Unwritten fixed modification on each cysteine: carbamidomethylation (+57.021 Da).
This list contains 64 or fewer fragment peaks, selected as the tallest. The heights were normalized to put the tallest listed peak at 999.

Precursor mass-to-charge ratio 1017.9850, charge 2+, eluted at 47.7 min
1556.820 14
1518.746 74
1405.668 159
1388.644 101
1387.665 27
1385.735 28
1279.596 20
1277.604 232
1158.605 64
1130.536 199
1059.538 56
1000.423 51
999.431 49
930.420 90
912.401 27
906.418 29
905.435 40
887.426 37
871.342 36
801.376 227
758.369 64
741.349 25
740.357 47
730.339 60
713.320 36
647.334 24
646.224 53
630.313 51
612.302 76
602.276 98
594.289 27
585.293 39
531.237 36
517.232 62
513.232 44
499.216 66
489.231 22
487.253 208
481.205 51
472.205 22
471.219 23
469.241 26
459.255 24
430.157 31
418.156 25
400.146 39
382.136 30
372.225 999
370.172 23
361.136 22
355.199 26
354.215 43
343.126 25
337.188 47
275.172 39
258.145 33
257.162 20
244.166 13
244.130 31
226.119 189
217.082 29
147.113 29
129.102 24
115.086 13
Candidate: VGSGSEIQFLSEAQDDPQK
Reliability: 99%
Close rivals: -
Chemical formula: C86H135N23O34
Intensity explained: 81%
Cleavages seen: 13 of 18
Protein's organism: Homo sapiens
Measured neutral mass: 2033.955 Da
Order not fixed by the main ion series: V1-S3, G4-E6, L10-S11
Ions assigned: 129.102 = a2 | 147.113 = y1 | 217.082 = internal SE | 226.119 = b3-18 | 244.130 = b3 | 257.162 = y2-18 | 258.145 = y2-17 | 275.172 = y2 | 354.215 = y3-18 | 355.199 = y3-17 | 361.136 = internal SGSE | 370.172 = b5-18 | 372.225 = y3 | 430.157 = internal AQDD | 469.241 = y4-18 | 487.253 = y4 | 489.231 = a6 | 499.216 = b6-18 | 517.232 = b6 | 602.276 = y5 | 612.302 = b7-18 | 630.313 = b7 | 730.339 = y6 | 740.357 = b8-18 | 741.349 = b8-17 | 758.369 = b8 | 801.376 = y7 | 887.426 = b9-18 | 905.435 = b9 | 912.401 = y8-18 | 930.420 = y8 | 1000.423 = y9-17 | 1130.536 = y10 | 1277.604 = y11 | 1387.665 = y12-18 | 1388.644 = y12-17 | 1405.668 = y12 | 1518.746 = y13

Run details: The sample was prepared from Homo sapiens. Fragmentation type: HCD.